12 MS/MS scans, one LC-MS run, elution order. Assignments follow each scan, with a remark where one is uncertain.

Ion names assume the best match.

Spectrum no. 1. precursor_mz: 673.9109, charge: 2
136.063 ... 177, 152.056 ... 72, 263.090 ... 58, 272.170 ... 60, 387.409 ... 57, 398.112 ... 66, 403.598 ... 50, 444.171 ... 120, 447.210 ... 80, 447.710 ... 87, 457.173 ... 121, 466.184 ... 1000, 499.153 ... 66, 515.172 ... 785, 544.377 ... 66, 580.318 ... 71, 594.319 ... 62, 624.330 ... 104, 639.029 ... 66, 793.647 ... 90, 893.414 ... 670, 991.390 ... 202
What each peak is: 272.17 [y2+ +PR] | 624.33 [b5+]
Match: RRHSSILKPPR - 0.60; something else - 0.40

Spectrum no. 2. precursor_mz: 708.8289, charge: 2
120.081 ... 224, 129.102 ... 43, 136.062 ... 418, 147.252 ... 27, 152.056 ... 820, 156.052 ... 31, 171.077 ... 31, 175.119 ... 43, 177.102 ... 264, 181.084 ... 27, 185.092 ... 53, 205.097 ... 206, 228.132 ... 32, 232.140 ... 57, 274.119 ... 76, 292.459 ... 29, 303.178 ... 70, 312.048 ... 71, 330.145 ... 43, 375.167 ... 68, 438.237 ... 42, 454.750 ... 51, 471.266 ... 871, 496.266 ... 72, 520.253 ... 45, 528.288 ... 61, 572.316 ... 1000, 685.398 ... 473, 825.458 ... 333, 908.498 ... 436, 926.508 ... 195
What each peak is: 175.12 [y1+ +R] | 232.14 [y2+ +G] | 303.18 [y3+ +A] | 471.27 [y5+ +PA] | 572.32 [y6+ +T] | 685.40 [y7+ +I] | 205.10 [b2+ +GF] | 825.46 [y9-H3PO4+] | 926.51 [y10-H3PO4+] | 274.12 [b3-H2O+] | 375.17 [b4-H2O+] | 177.10 [a2+] | 120.08 [imm(F)]
Match: GFSTTS[Phospho]AITPAAGR - 0.95
Modifications: phosphorylation on S6; Protein's organism: Homo sapiens

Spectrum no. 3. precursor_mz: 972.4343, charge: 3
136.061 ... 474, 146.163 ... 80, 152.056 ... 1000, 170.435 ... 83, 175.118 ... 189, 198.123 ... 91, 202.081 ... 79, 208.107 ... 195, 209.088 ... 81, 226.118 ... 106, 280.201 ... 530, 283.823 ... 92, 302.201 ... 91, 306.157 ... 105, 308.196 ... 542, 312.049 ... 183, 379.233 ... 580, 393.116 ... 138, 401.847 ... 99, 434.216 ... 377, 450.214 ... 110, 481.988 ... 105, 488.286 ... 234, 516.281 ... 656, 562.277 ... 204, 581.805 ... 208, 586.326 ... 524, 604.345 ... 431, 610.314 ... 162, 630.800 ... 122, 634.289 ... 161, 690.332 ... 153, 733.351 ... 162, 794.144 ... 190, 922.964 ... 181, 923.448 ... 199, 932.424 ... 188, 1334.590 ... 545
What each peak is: 175.12 [y1+ +R] | 306.16 [y2+ +M] | 434.22 [y3+ +Q] | 562.28 [y4+ +Q] | 690.33 [y5+ +Q] | 932.42 [y7+ +NQ] | 1334.59 [y12+] | 226.12 [b2+ +QP] | 604.35 [b6+] | 208.11 [b2-H2O+] | 209.09 [b2-NH3+] | 516.28 [b5-NH3+] | 586.33 [b6-H2O+] | 198.12 [a2+] | 202.08 [GGS internal] | 308.20 [PPL internal] | 379.23 [PPLA internal] | 393.12 [PQS[Phospho] internal]
Match: QPPPLAPQS[Phospho]PQGGVM[Oxidation]GGSNSNQQQQMR - 0.85; something else - 0.15
Modifications: phosphorylation on S9 and oxidation on M15; Protein's organism: Homo sapiens

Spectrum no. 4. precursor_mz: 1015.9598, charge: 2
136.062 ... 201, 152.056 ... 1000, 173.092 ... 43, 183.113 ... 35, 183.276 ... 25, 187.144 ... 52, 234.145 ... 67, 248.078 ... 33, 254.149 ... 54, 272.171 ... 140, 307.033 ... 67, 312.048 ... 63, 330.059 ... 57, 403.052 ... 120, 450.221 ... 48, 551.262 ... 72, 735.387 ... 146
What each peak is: 234.15 [y2+ +SK] | 450.22 [y4+ +SE] | 551.26 [y5+ +T] | 735.39 [y7+ +LA] | 183.11 [b2-H2O+] | 254.15 [b3-H2O+]
Match: VTAEADSSS[Phospho]PTGILATSESK - 0.35; VTAEADSS[Phospho]SPTGILATSESK - 0.10; VTAEADS[Phospho]SSPTGILATSESK - 0.05; something else - 0.50

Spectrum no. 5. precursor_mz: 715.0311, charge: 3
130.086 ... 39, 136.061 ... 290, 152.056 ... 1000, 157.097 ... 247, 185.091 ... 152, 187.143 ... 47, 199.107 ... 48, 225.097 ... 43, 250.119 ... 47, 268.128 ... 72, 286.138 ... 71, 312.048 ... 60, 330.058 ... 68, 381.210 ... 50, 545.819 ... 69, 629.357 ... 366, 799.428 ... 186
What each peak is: 629.36 [y6+] | 185.09 [b2+ +SP] | 286.14 [b3+ +T] | 130.09 [y1-NH3+] | 799.43 [y8-H3PO4+] | 268.13 [b3-H2O+] | 381.21 [b4-H2O+] | 157.10 [a2+] | 199.11 [PT internal] | 225.10 [HS internal]
Match: SPTLSQVHSPLVTS[Phospho]PSANLK - 0.45; SPTLSQVHSPLVT[Phospho]SPSANLK - 0.10; something else - 0.45

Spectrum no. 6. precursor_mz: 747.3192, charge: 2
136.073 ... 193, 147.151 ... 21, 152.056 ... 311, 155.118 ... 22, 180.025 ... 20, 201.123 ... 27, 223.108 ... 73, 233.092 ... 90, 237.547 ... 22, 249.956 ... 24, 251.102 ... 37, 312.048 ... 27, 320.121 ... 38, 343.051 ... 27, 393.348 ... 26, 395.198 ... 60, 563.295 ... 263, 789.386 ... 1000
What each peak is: 563.30 [y5+] | 789.39 [y7+ +PE] | 395.20 [y7++] | 251.10 [b2+ +YS] | 233.09 [b2-H2O+] | 320.12 [b3-H2O+] | 223.11 [a2+] | 136.07 [imm(Y)]
Match: YSSSS[Phospho]IPEPFGSR - 0.35; YSS[Phospho]SSIPEPFGSR - 0.25; YSSS[Phospho]SIPEPFGSR - 0.20; YS[Phospho]SSSIPEPFGSR - 0.10
Protein's organism: Homo sapiens

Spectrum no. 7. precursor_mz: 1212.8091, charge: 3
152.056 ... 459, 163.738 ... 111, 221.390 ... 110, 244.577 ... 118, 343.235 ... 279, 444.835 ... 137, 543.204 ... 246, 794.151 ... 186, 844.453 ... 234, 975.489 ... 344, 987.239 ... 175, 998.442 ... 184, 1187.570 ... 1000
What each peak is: 343.24 [y3+ +PVK] | 844.45 [y7+] | 975.49 [y8+ +M] | 1187.57 [y10+ +PD] | 543.20 [PSQDD internal]
Match: GAPSQDDESGGIEDS[Phospho]PDRGAC[Carbamidomethyl]ST[Phospho]PDMPQFEPVK - 0.15; GAPS[Phospho]QDDESGGIEDS[Phospho]PDRGAC[Carbamidomethyl]STPDMPQFEPVK - 0.10; GAPSQDDES[Phospho]GGIEDS[Phospho]PDRGAC[Carbamidomethyl]STPDMPQFEPVK - 0.10; GAPSQDDESGGIEDS[Phospho]PDRGAC[Carbamidomethyl]S[Phospho]TPDMPQFEPVK - 0.10; something else - 0.55

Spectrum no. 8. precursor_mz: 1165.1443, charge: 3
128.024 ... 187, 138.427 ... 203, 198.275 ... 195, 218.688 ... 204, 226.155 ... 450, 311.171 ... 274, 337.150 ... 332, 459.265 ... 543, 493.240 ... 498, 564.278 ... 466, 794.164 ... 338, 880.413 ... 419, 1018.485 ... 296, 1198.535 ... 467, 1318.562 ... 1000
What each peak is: 459.27 [y5+] | 880.41 [y8+ +EYE] | 337.15 [b4+] | 493.24 [b6+ +VG] | 564.28 [b7+ +A] | 311.17 [PGVG internal]
Match: [Gln->pyro-Glu]-QAPGVGAVGGGS[Phospho]PEREEVGAGYNS[Phospho]EDEYEAAAAR - 0.30; [Gln->pyro-Glu]-QAPGVGAVGGGS[Phospho]PEREEVGAGY[Phospho]NSEDEYEAAAAR - 0.20; [Gln->pyro-Glu]-QAPGVGAVGGGSPEREEVGAGY[Phospho]NS[Phospho]EDEYEAAAAR - 0.05; something else - 0.45

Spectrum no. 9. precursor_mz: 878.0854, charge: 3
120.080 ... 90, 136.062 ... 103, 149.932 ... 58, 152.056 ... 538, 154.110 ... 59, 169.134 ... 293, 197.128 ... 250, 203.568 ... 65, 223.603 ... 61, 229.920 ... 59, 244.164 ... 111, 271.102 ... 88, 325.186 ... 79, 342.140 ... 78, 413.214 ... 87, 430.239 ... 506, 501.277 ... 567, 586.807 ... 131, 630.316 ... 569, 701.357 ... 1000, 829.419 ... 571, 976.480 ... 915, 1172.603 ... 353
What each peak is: 430.24 [y4+] | 501.28 [y5+ +A] | 630.32 [y6+ +E] | 701.36 [y7+ +A] | 829.42 [y8+ +Q] | 976.48 [y9+ +F] | 1172.60 [y11+ +PV] | 586.81 [y11++] | 413.21 [y4-NH3+] | 271.10 [b3-H3PO4+] | 342.14 [b4-H3PO4+] | 169.13 [PV-CO internal] | 197.13 [PV internal] | 120.08 [imm(F)]
Match: S[Phospho]NSAPLIHGLSDTSPVFQAEAPSAR - 0.35; SNSAPLIHGLSDTS[Phospho]PVFQAEAPSAR - 0.20; SNS[Phospho]APLIHGLSDTSPVFQAEAPSAR - 0.20; SNSAPLIHGLS[Phospho]DTSPVFQAEAPSAR - 0.10; something else - 0.15
Protein's organism: Homo sapiens

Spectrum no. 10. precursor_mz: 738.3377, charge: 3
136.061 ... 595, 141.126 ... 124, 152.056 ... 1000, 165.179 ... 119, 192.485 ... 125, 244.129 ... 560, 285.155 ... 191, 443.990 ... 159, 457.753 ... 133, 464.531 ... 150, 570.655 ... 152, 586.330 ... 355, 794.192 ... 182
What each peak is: 586.33 [y5+] | 285.16 [b3+ +GLN]
Match: GLNVIGASDQS[Phospho]PLQS[Phospho]PSNLR - 0.50; GLNVIGAS[Phospho]DQSPLQS[Phospho]PSNLR - 0.10; something else - 0.40

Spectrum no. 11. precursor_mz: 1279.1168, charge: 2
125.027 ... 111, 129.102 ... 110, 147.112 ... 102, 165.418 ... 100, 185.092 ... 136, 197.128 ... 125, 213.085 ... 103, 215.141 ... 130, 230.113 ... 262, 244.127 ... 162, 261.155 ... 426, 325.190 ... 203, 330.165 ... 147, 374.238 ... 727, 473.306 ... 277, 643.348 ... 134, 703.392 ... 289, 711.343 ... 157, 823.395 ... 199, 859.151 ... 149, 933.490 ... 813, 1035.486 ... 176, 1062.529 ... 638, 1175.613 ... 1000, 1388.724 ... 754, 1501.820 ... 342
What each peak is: 147.11 [y1+ +K] | 261.16 [y2+ +N] | 374.24 [y3+ +L] | 473.31 [y4+ +V] | 703.39 [y6+ +TE] | 933.49 [y8+ +TE] | 1062.53 [y9+ +E] | 1175.61 [y10+ +L] | 1388.72 [y12+ +NV] | 1501.82 [y13+ +L] | 215.14 [b2+ +LT] | 129.10 [y1-H2O+] | 244.13 [y2-NH3+] | 197.13 [b2-H2O+] | 325.19 [b3-H2O+] | 230.11 [TQ internal] | 330.17 [TEV internal]
Match: LTQTSS[Phospho]TEQLNVLETETEVLNK - 0.25; LTQTS[Phospho]STEQLNVLETETEVLNK - 0.25; LT[Phospho]QTSSTEQLNVLETETEVLNK - 0.20; LTQTSST[Phospho]EQLNVLETETEVLNK - 0.15; something else - 0.15
Protein's organism: Homo sapiens

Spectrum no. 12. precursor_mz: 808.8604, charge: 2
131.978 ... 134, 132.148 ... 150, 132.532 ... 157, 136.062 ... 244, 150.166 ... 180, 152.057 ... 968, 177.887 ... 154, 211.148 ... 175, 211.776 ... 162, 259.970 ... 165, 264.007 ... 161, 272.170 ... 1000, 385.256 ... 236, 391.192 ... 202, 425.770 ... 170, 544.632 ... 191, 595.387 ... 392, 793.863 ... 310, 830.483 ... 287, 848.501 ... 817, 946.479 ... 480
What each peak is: 272.17 [y2+ +PR] | 385.26 [y3+ +L] | 595.39 [y5+ +PL] | 946.48 [y8+ +PSS[Phospho]] | 848.50 [y8-H3PO4+]
Match: GVS[Phospho]M[Oxidation]SLPSS[Phospho]PLLPR - 0.40; GVSM[Oxidation]S[Phospho]LPSS[Phospho]PLLPR - 0.35; GVS[Phospho]M[Oxidation]SLPS[Phospho]SPLLPR - 0.05; GVSM[Oxidation]S[Phospho]LPS[Phospho]SPLLPR - 0.05
Protein's organism: Homo sapiens

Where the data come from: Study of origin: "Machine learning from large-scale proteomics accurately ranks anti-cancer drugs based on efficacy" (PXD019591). Source organism: Homo sapiens. Conditions of this sample: material: cancer cell line. The peptides result from digestion with trypsin. Recorded on Q Exactive Plus.